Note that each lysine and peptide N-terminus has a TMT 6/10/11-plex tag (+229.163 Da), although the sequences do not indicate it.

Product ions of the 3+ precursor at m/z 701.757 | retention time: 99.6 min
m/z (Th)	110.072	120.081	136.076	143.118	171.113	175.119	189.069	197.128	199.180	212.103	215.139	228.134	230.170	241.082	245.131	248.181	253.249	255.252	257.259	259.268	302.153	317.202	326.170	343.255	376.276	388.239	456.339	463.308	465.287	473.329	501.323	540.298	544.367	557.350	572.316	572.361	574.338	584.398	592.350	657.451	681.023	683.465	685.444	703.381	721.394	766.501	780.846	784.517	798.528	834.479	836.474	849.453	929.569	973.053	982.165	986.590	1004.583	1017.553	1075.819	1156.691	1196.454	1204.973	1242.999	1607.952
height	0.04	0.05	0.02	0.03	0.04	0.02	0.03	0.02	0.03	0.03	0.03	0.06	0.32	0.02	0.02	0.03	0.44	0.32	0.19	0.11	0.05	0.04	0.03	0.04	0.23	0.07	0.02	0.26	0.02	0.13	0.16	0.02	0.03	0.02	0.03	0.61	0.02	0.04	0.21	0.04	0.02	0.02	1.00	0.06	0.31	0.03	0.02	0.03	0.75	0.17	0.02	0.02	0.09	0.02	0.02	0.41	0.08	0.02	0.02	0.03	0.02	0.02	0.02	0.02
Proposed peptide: SALAILMGLGLIEESK
Probability correct: 99%
PTMs: only the fixed ones; Molecular formula: C89[13C]8H169N19[15N]2O27S; Calculated mass: 2102.2427 Da; Intensity explained: 73%; Cleavages seen: 15 of 15; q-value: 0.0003; Protein's organism: Pisum sativum; Neutral mass: 2102.249 Da; Order not shown by the fragments: none
Assigned peaks:
m/z 143.118: int. GL-CO
m/z 171.113: int. GL
m/z 189.069: int. MG
m/z 228.134: int. GLG
m/z 230.170: tag ion
m/z 245.131: int. LM
m/z 302.153: int. LMG
m/z 317.202: b(1)+
m/z 376.276: y(1)+
m/z 388.239: b(2)+
m/z 463.308: y(2)+
m/z 473.329: a(3)+
m/z 501.323: b(3)+
m/z 544.367: a(4)+
m/z 572.361: b(4)+
m/z 574.338: y(3)-H2O+
m/z 592.350: y(3)+
m/z 657.451: a(5)+
m/z 685.444: b(5)+
m/z 703.381: y(4)-H2O+
m/z 721.394: y(4)+
m/z 798.528: b(6)+
m/z 834.479: y(5)+
m/z 929.569: b(7)+
m/z 986.590: b(8)+
m/z 1004.583: y(7)+
m/z 1156.691: b(10)+

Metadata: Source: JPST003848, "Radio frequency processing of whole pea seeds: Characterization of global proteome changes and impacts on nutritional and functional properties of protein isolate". Sample organism: Lathyrus oleraceus subsp. oleraceus. The sample: material: seed protein isolate. The protease here was trypsin. Data acquired on Q Exactive.